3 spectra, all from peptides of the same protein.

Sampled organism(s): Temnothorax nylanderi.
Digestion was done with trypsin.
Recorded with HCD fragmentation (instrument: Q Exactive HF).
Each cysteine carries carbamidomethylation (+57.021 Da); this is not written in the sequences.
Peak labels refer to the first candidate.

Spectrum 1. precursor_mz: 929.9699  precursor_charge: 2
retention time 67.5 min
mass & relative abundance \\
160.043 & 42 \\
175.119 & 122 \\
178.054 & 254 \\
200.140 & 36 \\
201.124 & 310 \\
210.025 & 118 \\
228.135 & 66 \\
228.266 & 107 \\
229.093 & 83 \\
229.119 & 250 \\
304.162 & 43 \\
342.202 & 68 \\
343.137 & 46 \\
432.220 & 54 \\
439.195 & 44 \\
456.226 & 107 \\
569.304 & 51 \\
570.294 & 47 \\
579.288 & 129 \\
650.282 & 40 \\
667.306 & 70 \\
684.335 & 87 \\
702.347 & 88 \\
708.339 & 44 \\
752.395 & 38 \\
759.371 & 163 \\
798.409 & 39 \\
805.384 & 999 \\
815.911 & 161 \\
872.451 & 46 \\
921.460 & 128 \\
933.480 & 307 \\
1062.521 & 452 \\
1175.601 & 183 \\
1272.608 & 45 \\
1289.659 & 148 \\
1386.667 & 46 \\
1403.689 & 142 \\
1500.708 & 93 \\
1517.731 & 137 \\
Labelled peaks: 175.119 (y1+ +R), 304.162 (y2+ +E), 432.220 (y3+ +Q), 579.288 (y4+ +F), 708.339 (y5+ +E), 805.384 (y6+ +P), 933.480 (y7+ +K), 1062.521 (y8+ +E), 1175.601 (y9+ +I), 1289.659 (y10+ +N), 1403.689 (y11+ +N), 702.347 (y11++), 1517.731 (y12+ +N), 759.371 (y12++), 815.911 (y13++ +L), 872.451 (y14++ +I), 229.119 (b2+ +DI), 342.202 (b3+ +L), 570.294 (b5+ +NN), 684.335 (b6+ +N), 1272.608 (y10-NH3+), 1386.667 (y11-NH3+), 1500.708 (y12-NH3+), 667.306 (b6-NH3+), 201.124 (a2+), 921.460 (parent-NH3++), 200.140 (int. LN-CO), 228.135 (int. LN), 229.093 (int. NN), 343.137 (int. NNN)
Leading candidate: DILNNNIEKPEFQER, probability 99%

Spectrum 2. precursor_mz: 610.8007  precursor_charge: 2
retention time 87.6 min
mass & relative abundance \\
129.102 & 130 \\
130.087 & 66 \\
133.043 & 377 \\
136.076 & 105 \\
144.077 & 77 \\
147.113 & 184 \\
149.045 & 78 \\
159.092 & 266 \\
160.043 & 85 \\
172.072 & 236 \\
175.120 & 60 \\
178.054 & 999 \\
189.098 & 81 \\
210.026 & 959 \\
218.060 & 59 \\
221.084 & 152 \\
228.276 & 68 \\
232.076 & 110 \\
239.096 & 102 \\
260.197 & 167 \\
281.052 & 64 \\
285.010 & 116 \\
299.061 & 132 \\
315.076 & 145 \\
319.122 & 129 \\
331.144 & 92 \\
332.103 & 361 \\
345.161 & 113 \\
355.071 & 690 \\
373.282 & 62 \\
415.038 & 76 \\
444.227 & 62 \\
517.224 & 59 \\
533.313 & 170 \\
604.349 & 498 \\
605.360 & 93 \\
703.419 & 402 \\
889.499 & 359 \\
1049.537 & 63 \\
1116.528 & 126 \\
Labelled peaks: 147.113 (y1+ +K), 260.197 (y2+ +L), 373.282 (y3+ +I), 533.313 (y4+ +C), 604.349 (y5+ +A), 703.419 (y6+ +V), 889.499 (y7+ +W), 1049.537 (y8+ +C), 172.072 (b2+ +NG), 332.103 (b3+ +C), 129.102 (y1-H2O+), 130.087 (y1-NH3+), 315.076 (b3-NH3+), 144.077 (a2+), 331.144 (int. VAC), 345.161 (int. ACI), 444.227 (int. VACI), 517.224 (int. CWVA), 133.043 (imm(C(cam))), 159.092 (imm(W))
Leading candidate: NGCWVACILK, probability 99%

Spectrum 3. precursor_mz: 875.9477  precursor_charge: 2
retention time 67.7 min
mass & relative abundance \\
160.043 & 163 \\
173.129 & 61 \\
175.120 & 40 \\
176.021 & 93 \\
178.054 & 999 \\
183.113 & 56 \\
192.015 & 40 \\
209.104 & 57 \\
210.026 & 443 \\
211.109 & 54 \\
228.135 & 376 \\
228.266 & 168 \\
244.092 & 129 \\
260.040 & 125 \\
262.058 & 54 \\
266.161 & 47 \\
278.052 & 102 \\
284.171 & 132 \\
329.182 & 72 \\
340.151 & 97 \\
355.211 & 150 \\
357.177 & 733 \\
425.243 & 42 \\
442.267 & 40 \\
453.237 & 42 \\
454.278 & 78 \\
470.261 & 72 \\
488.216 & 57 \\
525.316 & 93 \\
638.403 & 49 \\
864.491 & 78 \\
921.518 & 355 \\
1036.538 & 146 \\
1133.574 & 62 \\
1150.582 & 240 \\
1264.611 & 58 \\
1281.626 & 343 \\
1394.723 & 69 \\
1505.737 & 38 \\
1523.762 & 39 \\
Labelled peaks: 284.171 (y2+ +HK), 355.211 (y3+ +A), 454.278 (y4+ +V), 525.316 (y5+ +A), 638.403 (y6+ +L), 864.491 (y8+ +PE), 921.518 (y9+ +G), 1036.538 (y10+ +D), 1150.582 (y11+ +N), 1281.626 (y12+ +M), 1394.723 (y13+ +I), 1523.762 (y14+ +E), 228.135 (b2+ +LN), 357.177 (b3+ +E), 470.261 (b4+ +I), 266.161 (y2-H2O+), 1133.574 (y11-NH3+), 1264.611 (y12-NH3+), 1505.737 (y14-H2O+), 211.109 (b2-NH3+), 340.151 (b3-NH3+), 453.237 (b4-NH3+), 329.182 (a3+), 442.267 (a4+), 209.104 (int. AH), 244.092 (int. NE), 488.216 (int. NEIM)
Leading candidate: LNEIMNDGPELAVAHK, probability 99%

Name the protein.
Pheromone-binding protein Gp-9 (DBV15_09922, A0A4V3S9U5, Temnothorax longispinosus).

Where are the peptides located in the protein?
DILNNNIEKPEFQER (55-69), NGCWVACILK (536-545), LNEIMNDGPELAVAHK (564-579).

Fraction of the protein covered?
Covered: 41 of 634 residues = 6%.